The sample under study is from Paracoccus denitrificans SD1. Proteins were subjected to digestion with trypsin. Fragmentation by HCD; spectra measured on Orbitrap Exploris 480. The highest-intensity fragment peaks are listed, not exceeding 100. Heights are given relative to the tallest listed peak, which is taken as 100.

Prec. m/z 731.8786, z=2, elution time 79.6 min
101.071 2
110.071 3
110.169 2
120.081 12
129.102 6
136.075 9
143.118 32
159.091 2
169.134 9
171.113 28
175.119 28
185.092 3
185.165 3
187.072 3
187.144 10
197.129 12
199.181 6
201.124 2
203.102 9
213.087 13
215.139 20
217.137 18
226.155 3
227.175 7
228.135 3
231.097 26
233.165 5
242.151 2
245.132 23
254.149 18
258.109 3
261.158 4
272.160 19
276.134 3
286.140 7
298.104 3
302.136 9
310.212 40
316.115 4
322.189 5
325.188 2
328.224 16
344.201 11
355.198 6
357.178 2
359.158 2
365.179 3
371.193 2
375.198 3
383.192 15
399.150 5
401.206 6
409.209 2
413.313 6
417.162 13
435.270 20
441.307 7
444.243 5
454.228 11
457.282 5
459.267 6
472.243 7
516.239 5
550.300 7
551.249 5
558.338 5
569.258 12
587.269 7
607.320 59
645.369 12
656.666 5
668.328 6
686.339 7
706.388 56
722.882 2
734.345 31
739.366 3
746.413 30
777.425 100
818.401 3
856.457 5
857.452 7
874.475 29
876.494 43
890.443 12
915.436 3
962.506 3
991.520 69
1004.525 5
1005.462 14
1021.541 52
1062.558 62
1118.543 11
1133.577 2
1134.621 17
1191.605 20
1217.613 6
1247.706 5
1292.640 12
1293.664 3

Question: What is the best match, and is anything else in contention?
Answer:
* GLTEADVAVGDIFR, probability 99%

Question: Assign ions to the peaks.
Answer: {"777.425": "y7", "991.520": "y9", "1062.558": "y10", "607.320": "y5", "706.388": "y6", "876.494": "y8", "143.118": "a2", "171.113": "b2", "175.119": "y1", "231.097": "int TE", "1191.605": "y11", "435.270": "y3", "215.139": "int LT", "272.160": "b3", "254.149": "b3-18", "383.192": "b4-18", "213.087": "int TE-18", "417.162": "int TEAD", "197.129": "int LT-18", "120.081": "immonium F", "569.258": "b6-18", "1292.640": "y12", "454.228": "b5-18", "187.144": "int LT-28", "203.102": "int TE-28", "302.136": "int TEA", "587.269": "b6", "550.300": "y4", "686.339": "b7", "472.243": "b5", "286.140": "int ADV", "401.206": "b4", "668.328": "b7-18", "444.243": "a5", "322.189": "y2", "856.457": "b9", "233.165": "int IF-28", "316.115": "int EAD", "261.158": "int IF", "228.135": "int AVG", "298.104": "int EAD-18", "187.072": "int AD", "739.366": "b8-18", "722.882": "precursor-18^2+", "357.178": "int ADVA"}
Likely interfering peptide: LMVLDGVPFDEAR/2 at m/z 731.37, with b2 245.132, b3 344.201, y3 375.198, b4 457.282, y6 734.345, y8 890.443, y9 1005.462, y10 1118.543, y11 1217.613